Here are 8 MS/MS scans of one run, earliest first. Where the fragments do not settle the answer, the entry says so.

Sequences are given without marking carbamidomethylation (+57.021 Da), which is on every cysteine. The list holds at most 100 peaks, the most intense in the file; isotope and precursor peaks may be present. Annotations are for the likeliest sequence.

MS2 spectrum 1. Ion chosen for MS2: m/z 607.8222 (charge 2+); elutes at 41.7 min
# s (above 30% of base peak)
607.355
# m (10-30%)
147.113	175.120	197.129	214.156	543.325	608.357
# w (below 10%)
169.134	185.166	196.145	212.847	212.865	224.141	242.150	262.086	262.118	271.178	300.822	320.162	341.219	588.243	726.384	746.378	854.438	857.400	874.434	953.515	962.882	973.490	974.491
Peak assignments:
- y1 +K, 147.113
- y6, 746.378
- y7 +Q, 874.434
- y8 +V, 973.490
- b2 +QL, 242.150
- b3 +V, 341.219
- b6 +QEQ, 726.384
- y7-NH3, 857.400
- b2-H2O, 224.141
- a2, 214.156
- y8 13C, 974.491
Top hit: QLVQEQENVK
Certainty: 90%
Next best: nothing close
Modified residues: none
Intensity explained: 28%
From protein: Desmoplakin (Dsp, F1LMV6)

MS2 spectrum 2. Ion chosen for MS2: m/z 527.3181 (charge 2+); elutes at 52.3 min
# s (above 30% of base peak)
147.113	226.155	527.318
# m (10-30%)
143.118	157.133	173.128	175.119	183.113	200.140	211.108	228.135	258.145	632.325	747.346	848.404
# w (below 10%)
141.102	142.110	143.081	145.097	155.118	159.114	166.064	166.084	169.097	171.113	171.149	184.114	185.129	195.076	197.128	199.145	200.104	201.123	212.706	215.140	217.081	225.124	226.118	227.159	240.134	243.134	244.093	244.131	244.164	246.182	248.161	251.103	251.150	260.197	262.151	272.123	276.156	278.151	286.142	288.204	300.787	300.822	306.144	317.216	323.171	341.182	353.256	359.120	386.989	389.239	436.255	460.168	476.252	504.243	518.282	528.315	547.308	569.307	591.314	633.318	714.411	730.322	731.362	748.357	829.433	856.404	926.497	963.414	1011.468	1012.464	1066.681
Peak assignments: no assignments
Top hit: unassigned

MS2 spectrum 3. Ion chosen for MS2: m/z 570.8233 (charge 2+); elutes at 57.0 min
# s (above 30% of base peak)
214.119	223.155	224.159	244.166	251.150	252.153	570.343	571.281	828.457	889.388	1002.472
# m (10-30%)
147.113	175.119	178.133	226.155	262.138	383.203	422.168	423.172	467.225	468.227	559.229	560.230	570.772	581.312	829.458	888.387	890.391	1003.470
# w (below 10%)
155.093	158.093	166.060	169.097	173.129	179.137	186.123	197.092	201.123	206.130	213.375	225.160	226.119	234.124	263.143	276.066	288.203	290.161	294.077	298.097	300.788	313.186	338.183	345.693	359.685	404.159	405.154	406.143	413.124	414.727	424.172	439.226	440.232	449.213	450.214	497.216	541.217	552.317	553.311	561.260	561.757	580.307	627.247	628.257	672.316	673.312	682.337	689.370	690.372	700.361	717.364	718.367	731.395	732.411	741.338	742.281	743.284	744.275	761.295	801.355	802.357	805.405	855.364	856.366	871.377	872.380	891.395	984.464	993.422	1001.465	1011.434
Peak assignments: no assignments
Top hit: unassigned

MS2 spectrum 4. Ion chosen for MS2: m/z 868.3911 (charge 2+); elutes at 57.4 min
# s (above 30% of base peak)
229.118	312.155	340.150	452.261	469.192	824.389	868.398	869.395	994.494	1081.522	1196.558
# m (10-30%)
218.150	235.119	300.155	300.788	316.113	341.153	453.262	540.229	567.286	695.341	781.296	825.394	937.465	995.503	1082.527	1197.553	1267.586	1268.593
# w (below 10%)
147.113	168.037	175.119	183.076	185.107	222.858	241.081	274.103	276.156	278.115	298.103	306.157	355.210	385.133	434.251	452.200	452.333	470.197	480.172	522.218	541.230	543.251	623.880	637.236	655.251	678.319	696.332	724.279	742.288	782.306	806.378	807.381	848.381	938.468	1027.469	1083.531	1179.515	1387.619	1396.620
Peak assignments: no assignments
Top hit: no reliable match

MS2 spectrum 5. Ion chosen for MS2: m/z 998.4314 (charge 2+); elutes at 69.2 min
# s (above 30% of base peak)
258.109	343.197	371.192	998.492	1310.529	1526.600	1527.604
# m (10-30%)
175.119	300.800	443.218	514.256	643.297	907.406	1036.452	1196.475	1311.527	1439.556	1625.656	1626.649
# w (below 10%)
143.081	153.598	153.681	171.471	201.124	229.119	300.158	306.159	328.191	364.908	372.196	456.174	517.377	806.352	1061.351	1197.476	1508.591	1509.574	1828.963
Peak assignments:
- y1 +R, 175.119
- y2 +M, 306.159
- y3 +H, 443.218
- y4 +A, 514.256
- y5 +E, 643.297
- y6 +Y, 806.352
- y7 +T, 907.406
- y8 +E, 1036.452
- y9 +C, 1196.475
- y10 +N, 1310.529
- y11 +E, 1439.556
- y12 +S, 1526.600
- y13 +V, 1625.656
- b2 +AA, 143.081
- b3 +D, 258.109
- b4 +L, 371.192
- y12-H2O, 1508.591
- y12-NH3, 1509.574
- a4, 343.197
- int DL-CO, 201.124
- int DL, 229.119
- b4 13C, 372.196
- y9 13C, 1197.476
- y10 13C, 1311.527
- y12 13C, 1527.604
- y13 13C, 1626.649
Top hit: AADLVSENCETYEAHMR
Certainty: 99%
Next best: nothing close
Modified residues: only the fixed ones
Intensity explained: 82%
From protein: Selenocysteine lyase (Scly, Q68FT9)

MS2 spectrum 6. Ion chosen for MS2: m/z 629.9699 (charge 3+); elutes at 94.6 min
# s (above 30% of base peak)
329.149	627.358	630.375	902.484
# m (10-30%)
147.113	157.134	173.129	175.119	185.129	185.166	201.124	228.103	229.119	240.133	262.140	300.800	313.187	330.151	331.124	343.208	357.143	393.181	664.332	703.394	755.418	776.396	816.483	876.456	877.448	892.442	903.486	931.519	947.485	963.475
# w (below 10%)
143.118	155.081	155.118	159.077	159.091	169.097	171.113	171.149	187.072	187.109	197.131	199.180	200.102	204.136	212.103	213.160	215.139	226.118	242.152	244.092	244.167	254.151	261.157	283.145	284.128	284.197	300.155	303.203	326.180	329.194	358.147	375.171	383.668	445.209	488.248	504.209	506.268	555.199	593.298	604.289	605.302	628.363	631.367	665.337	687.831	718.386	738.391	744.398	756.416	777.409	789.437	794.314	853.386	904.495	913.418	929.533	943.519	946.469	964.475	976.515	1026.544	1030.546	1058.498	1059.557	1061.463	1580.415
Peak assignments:
- y1 +K, 147.113
- y2 +D, 262.140
- y3 +M, 393.181
- y4 +L, 506.268
- y5 +S, 593.298
- y6 +A, 664.332
- y7 +L, 777.409
- y8 +D, 892.442
- y9 +A, 963.475
- y3-H2O, 375.171
- y4-H2O, 488.248
- y9-NH3, 946.469
- y10-NH3, 1059.557
- b2-H2O, 240.133
- b6-H2O, 794.314
- y6 13C, 665.337
- y9 13C, 964.475
Top hit: EKEQCHLADLASLMDK
Certainty: 90%
Next best: nothing close
Modified residues: only the fixed ones
Intensity explained: 14%

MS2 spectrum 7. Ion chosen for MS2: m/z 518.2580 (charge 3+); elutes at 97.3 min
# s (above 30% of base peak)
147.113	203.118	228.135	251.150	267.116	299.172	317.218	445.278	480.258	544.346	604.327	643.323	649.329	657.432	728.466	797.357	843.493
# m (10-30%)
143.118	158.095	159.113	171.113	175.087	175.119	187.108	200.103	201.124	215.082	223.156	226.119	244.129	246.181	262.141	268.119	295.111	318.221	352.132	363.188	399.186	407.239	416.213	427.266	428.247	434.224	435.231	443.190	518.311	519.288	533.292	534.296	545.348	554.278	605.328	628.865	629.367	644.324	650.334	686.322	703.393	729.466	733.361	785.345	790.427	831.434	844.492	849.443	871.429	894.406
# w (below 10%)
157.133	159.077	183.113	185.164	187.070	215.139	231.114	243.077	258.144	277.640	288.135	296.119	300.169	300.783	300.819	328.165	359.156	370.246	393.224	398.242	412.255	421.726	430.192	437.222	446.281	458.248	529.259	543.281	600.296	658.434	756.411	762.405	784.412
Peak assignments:
- y1 +R, 175.119
- y3 +AF, 393.224
- y4 +S, 480.258
- y5 +Y, 643.323
- y6 +I, 756.411
- y7 +D, 871.429
- b2 +HL, 251.150
- b4 +GV, 407.239
- b5 +M(ox), 554.278
- b5++, 277.640
- b8 +AGD, 797.357
- b8++, 399.186
- y1-NH3, 158.095
- b8-CH4SO, 733.361
- a2, 223.156
- y5 13C, 644.324
Top hit: HLGVM(ox)AGDIYSAFR
Certainty: 99%
Next best: nothing close
Modified residues: oxidation on M5
Intensity explained: 17%
Probable co-eluting peptide: M(ox)FGIDKDAIVQAVK (3+), giving y1 147.113, y2 246.181, b2 295.111, y3 317.218, b3 352.132, y4 445.278, y5 544.346, y6 657.432, y7 728.466, y8 843.493, b8 894.406

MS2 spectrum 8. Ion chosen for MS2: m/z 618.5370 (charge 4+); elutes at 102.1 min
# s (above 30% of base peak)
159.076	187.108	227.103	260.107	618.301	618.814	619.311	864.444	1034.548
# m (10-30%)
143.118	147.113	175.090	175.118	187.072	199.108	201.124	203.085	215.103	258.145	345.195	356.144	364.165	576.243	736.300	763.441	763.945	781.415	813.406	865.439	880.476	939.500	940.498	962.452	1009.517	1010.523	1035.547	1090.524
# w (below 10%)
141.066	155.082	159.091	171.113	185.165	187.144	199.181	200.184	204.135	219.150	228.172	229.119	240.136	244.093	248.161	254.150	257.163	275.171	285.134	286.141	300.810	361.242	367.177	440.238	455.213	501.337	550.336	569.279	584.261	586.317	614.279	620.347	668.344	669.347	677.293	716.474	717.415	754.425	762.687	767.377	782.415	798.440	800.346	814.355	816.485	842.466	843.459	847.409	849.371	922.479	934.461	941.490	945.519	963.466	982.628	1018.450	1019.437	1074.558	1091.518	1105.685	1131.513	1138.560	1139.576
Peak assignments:
- y1 +K, 147.113
- y2 +G, 204.135
- y3 +C, 364.165
- y5 +PD, 576.243
- y6 +T, 677.293
- y7 +H, 814.355
- y9 +GF, 1018.450
- b2 +DA, 187.072
- b3 +G, 244.093
- y2-NH3, 187.108
- a2, 159.076
- parent-NH3++++, 614.279
Top hit: DAGLQAHLM(ox)VQCLGFHTPDCGK
Certainty: 90%
Next best: nothing close
Modified residues: oxidation on M9
Intensity explained: 17%
From protein: S-methylmethionine--homocysteine S-methyltransferase BHMT2 (Bhmt2, Q68FT5)

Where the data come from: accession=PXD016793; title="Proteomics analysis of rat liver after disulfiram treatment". Source species: Rattus norvegicus. The sample: strain: Sprague-Dawley; material: liver; treatment: none (standard diet alone); dose: 0 mg/kg body weight; medium: standard diet; time: 12 weeks. The digestion used trypsin. These are HCD spectra acquired on Q Exactive.